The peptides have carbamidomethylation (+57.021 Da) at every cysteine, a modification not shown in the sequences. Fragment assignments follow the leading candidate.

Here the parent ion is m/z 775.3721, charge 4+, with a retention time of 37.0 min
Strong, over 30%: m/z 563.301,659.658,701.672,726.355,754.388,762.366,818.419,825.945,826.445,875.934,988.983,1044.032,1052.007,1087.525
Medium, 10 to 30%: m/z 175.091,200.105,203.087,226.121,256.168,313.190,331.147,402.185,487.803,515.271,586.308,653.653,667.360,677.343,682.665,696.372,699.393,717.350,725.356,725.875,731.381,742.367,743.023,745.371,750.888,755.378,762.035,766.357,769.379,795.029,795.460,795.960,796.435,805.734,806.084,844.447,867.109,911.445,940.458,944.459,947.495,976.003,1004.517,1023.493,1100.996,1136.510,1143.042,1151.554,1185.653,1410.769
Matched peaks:
696.372: y6
754.388: y14^2
818.419: y16^2
875.934: y17^2
940.458: y18^2
988.983: y19^2
659.658: y19^3
1100.996: y21^2
1136.510: y22^2
203.087: b2
331.147: b3
402.185: b4
515.271: b5
586.308: b6
699.393: b7
1023.493: y20-H3PO4^2
1052.007: y21-H3PO4^2
1087.525: y22-H3PO4^2
1151.554: y23-H3PO4^2
175.091: a2
200.105: internal AQ
226.121: internal GAP
256.168: internal ALA
313.190: internal QAL
Peptide call: MAQALALQAGS[+79.9663]PEDGAPPRGSESTPDSLHK, very likely
Error: +13.4 ppm | Explained intensity: 49% | Taxon: Mus musculus

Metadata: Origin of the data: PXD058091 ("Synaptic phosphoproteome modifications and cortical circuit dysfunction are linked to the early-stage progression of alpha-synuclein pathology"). The sample under study is from Mus musculus. The sample: strain: C57; material: sensorimotor cortex homogenate; treatment: alpha-synuclein preformed fibrils; time: 3 months post-injection; extract: phosphopeptide enrichment (PolyMAC). Proteolytic enzyme: trypsin. The measurements used Orbitrap Fusion Lumos as the mass spectrometer and HCD for fragmentation.